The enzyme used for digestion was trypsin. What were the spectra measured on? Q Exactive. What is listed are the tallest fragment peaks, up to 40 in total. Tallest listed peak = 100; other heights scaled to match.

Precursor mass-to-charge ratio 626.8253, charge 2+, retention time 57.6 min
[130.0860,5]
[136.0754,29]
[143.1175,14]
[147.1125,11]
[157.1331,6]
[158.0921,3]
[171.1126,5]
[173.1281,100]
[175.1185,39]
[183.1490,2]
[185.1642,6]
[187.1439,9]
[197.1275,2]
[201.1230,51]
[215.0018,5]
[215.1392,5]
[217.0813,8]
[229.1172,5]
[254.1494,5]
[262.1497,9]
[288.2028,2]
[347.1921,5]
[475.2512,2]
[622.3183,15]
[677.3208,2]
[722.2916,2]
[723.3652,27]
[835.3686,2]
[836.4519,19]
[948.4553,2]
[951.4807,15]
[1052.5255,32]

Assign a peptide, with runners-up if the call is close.
SLTDLTFQAEK [very strong, 99%]

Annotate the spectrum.
147.1125 -> y1 +K, 347.1921 -> y3 +AE, 475.2512 -> y4 +Q, 622.3183 -> y5 +F, 723.3652 -> y6 +T, 836.4519 -> y7 +L, 951.4807 -> y8 +D, 1052.5255 -> y9 +T, 201.1230 -> b2 +SL, 130.0860 -> y1-NH3, 173.1281 -> a2, 187.1439 -> int. LT-CO, 197.1275 -> int. LT-H2O, 215.1392 -> int. LT, 217.0813 -> int. TD, 229.1172 -> int. DL